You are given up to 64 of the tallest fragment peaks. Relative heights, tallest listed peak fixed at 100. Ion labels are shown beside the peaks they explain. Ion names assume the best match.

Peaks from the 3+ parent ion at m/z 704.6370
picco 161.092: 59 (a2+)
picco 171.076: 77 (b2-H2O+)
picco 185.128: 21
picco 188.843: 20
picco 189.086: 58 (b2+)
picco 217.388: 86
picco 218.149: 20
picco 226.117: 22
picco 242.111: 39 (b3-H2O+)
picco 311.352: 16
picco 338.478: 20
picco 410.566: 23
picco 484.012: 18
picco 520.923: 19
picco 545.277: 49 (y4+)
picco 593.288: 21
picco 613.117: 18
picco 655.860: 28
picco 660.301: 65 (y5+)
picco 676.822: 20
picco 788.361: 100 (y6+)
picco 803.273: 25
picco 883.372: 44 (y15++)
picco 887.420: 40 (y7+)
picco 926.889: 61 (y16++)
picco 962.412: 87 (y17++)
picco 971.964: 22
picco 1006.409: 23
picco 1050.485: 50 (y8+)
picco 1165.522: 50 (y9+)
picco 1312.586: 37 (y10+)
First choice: TSASGDGSHFDYVQDQNQR (high)
Formula: C86H126N28O35; Monoisotopic mass: 2110.8940 Da; Precursor mass error: -2.3 ppm; Matched intensity: 66%; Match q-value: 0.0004; From protein: Band 4.1-like protein 4B (Epb41l4b, Q9JMC8); Protein positions: 491-509; Species: Mus musculus; Residues the ladder does not order: T1-S2, G5-H9, Q16-R19

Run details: Source organism: Mus musculus. Sample conditions: strain: NRAS-mutated mouse melanoma cells; material: cultured melanoma cells; medium: HAM F-12 with 10% fetal bovine serum; extract: anti-ARAF immunoprecipitation, on-bead tryptic digest. Protease used: trypsin. For these measurements the instrument was Q Exactive HF-X and fragmentation was done by HCD.